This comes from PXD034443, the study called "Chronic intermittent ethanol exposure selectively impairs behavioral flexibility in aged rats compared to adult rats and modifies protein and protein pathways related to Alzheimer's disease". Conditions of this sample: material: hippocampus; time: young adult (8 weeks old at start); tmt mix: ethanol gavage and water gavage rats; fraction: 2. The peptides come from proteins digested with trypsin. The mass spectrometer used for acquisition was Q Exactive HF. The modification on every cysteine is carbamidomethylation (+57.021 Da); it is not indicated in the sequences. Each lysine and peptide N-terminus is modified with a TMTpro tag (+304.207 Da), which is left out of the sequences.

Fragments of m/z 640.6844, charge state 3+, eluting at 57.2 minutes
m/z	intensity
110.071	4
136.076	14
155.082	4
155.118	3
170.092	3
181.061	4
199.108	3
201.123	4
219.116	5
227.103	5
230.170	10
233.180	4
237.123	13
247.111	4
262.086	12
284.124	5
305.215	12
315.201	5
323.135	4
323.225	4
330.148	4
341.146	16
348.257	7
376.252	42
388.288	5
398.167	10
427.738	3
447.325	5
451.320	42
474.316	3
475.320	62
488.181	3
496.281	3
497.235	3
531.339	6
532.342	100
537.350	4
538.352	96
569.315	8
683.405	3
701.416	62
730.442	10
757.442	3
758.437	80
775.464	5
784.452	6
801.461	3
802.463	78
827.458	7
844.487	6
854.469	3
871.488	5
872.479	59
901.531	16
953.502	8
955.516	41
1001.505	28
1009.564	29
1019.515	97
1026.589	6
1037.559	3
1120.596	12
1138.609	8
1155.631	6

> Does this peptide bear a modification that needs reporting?
Yes, it carries oxidation on M7.

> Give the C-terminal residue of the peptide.
Lysine, K.

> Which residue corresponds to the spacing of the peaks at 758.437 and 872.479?
Taking the difference yields 114.042, in agreement with asparagine (N), residue mass 114.043.

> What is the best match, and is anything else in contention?
AVGPENM[Oxidation]VTYSK (very high, 99%)

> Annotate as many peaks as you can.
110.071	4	unassigned
136.076	14	immonium Y
155.082	4	GP internal
155.118	3	unassigned
170.092	3	unassigned
181.061	4	unassigned
199.108	3	PE-CO internal
201.123	4	VT internal
219.116	5	M[Oxidation]V-CO internal
227.103	5	PE internal
230.170	10	unassigned
233.180	4	unassigned
237.123	13	unassigned
247.111	4	M[Oxidation]V internal
262.086	12	NM[Oxidation] internal
284.124	5	GPE internal
305.215	12	cleaved tag
315.201	5	unassigned
323.135	4	PEN-H2O internal
323.225	4	unassigned
330.148	4	unassigned
341.146	16	PEN internal
348.257	7	a1
376.252	42	b1
388.288	5	unassigned
398.167	10	GPEN internal
427.738	3	unassigned
447.325	5	a2
451.320	42	y1
474.316	3	unassigned
475.320	62	b2
488.181	3	PENM[Oxidation] internal
496.281	3	unassigned
497.235	3	unassigned
531.339	6	unassigned
532.342	100	b3
537.350	4	unassigned
538.352	96	y2
569.315	8	unassigned
683.405	3	y3-H2O
701.416	62	y3
730.442	10	a5
757.442	3	unassigned
758.437	80	b5
775.464	5	unassigned
784.452	6	y4-H2O
801.461	3	unassigned
802.463	78	y4
827.458	7	unassigned
844.487	6	a6
854.469	3	b6-H2O
871.488	5	unassigned
872.479	59	b6
901.531	16	y5
953.502	8	unassigned
955.516	41	b7-CH4SO
1001.505	28	b7-H2O
1009.564	29	unassigned
1019.515	97	b7
1026.589	6	unassigned
1037.559	3	unassigned
1120.596	12	unassigned
1138.609	8	unassigned
1155.631	6	b9-CH4SO

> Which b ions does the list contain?
b1, b2, b3, b5, b6 and b7.